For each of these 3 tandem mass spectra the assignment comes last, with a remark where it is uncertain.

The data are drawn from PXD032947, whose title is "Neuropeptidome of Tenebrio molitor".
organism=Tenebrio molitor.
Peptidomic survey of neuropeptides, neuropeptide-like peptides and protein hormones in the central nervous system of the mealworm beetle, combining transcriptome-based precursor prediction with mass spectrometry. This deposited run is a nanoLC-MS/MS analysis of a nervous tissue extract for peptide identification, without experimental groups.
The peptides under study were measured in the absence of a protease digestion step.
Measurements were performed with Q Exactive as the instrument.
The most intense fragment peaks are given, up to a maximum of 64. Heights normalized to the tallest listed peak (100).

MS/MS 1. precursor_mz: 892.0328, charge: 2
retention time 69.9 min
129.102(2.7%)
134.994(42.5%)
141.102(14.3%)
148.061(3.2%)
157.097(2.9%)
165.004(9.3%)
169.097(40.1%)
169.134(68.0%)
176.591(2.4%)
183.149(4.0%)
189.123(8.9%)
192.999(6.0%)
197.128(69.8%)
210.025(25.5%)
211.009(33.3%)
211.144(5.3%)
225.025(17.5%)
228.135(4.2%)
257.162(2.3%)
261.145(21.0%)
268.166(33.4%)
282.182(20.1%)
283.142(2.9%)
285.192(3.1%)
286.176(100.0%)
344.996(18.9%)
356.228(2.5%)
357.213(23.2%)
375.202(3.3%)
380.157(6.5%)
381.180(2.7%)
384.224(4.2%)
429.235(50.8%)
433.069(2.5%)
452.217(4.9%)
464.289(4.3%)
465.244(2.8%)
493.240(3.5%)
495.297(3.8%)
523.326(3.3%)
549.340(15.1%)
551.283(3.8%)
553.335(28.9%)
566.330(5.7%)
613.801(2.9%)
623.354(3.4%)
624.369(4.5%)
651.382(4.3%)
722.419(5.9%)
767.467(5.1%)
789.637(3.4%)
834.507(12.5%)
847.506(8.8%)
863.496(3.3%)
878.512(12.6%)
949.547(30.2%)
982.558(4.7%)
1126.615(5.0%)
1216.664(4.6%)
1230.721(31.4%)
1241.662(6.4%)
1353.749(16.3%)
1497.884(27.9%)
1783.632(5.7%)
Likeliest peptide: GVVGAPVAQVAPIAPVAPVA
Confidence: confident
Peaks accounted for:
286.176  y3
268.166  y3-H2O
1230.721  b14
949.547  b11
553.335  y6
1497.884  b17
357.213  y4
282.182  int. API
549.340  int. PIAPVA
878.512  b10
834.507  y9
189.123  y2
566.330  int. PVAQVA
624.369  y7
464.289  int. PVAPV
651.382  b8
384.224  b5
228.135  int. VGA
157.097  b2
129.102  a2
356.228  a5

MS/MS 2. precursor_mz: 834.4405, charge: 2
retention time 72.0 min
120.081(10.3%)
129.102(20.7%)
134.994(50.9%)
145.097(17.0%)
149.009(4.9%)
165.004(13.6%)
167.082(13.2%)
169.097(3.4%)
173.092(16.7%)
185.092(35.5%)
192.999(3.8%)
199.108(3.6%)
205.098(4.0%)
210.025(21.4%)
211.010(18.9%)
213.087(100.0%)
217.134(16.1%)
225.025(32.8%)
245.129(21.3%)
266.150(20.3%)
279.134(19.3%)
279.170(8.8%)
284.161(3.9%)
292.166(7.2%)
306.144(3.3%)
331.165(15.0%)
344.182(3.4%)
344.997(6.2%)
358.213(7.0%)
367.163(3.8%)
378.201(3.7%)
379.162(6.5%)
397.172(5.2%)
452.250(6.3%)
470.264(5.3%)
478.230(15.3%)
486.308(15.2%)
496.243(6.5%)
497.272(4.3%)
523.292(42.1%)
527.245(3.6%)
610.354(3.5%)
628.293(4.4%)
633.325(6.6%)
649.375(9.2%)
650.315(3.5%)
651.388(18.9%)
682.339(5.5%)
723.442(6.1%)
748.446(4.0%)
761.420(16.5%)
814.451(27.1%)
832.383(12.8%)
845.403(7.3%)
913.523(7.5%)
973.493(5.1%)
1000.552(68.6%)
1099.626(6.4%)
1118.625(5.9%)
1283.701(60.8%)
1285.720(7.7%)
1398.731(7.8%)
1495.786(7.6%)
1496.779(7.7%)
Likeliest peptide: ATPDPSVSVYKPFIF
Confidence: confident
Peaks accounted for:
1000.552  y8
1283.701  y11
523.292  y4
814.451  y6
266.150  int. PSV-H2O
651.388  y5
145.097  a2
173.092  b2
486.308  int. KPFI
120.081  F immonium
279.170  y2
1398.731  y12
1496.779  y13 isotope
1495.786  y13
913.523  y7
358.213  int. PFI
633.325  int. PSVSVY
496.243  int. PDPSV
1099.626  y9
470.264  int. PSVSV
397.172  int. PDPS
284.161  int. PSV
367.163  b4-H2O
650.315  b7-H2O

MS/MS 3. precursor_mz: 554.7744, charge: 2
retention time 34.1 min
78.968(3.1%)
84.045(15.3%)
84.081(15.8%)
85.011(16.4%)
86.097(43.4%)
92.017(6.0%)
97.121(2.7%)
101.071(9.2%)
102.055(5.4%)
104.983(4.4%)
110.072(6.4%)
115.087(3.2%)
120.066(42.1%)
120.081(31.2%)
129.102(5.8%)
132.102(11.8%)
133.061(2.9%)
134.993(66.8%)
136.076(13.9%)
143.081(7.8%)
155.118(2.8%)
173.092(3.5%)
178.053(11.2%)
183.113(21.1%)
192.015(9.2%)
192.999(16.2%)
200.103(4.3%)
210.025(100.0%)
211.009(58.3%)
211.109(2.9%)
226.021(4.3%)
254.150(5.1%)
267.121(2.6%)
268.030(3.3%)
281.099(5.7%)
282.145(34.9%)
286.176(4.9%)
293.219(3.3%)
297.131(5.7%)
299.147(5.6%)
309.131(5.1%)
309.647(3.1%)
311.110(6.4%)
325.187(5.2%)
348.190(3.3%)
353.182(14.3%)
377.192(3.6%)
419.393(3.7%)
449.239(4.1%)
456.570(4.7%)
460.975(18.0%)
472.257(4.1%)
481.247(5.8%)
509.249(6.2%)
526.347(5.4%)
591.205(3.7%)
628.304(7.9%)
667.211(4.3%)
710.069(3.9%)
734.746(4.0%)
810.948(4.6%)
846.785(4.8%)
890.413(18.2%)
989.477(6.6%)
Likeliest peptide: [Gln->pyro-Glu]-QVAAQTGHNVT
Confidence: tentative
Peaks accounted for:
120.066  y1
282.145  b3
183.113  a2
890.413  b9
84.045  a1
353.182  b4
101.071  Q immonium
628.304  y6
989.477  b10
110.072  H immonium
509.249  y5-H2O
481.247  b5
102.055  y1-H2O
325.187  a4
309.131  int. GHN
254.150  a3
211.109  b2